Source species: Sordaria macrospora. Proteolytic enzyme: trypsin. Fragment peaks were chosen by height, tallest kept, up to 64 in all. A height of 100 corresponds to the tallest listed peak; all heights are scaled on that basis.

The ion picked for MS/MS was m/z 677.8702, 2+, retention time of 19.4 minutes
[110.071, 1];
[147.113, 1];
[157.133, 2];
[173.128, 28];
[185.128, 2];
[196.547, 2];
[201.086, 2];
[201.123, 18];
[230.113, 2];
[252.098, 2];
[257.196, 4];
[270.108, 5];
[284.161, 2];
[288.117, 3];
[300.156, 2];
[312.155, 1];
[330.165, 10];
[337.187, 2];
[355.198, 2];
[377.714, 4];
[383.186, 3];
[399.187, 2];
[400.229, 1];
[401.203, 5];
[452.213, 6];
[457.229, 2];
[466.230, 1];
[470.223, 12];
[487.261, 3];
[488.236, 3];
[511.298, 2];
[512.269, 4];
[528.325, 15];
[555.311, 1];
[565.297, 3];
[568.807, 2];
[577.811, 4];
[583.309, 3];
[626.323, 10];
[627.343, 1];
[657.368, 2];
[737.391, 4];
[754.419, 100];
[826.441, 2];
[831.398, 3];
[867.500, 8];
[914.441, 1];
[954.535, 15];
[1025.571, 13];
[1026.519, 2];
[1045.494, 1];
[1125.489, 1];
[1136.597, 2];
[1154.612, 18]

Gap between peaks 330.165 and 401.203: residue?
Measured gap 71.038 versus residue mass 71.037: a match to alanine (A).

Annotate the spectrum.
y1 +K (147.113); y4 +PQR (528.325); y5 +E (657.368); y6 +P (754.419); y6^2 (377.714); y7 +I (867.500); y8 +S (954.535); y9 +A (1025.571); y10 +E (1154.612); y10^2 (577.811); y11^2 +V (627.343); b2 +TV (201.123); b3 +E (330.165); b4 +A (401.203); b5 +S (488.236); y4-NH3 (511.298); y6-NH3 (737.391); y10-H2O (1136.597); y10-H2O^2 (568.807); b3-H2O (312.155); b5-H2O (470.223); b6-H2O (583.309); a2 (173.128); int(EA) (201.086); int(EAS-H2O) (270.108); int(EAS) (288.117); int(VEA) (300.156); int(PEPQ) (452.213)

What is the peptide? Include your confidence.
TVEASIPEPQRK
Estimated confidence: 99%

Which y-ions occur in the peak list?
y1, y4, y5, y6, y7, y8, y9, y10 and y11.

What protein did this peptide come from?
Alpha-1,4 glucan phosphorylase (SMACR_09126, A0A8S8ZGG3), residues 53 to 64.

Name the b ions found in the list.
b2, b3, b4 and b5.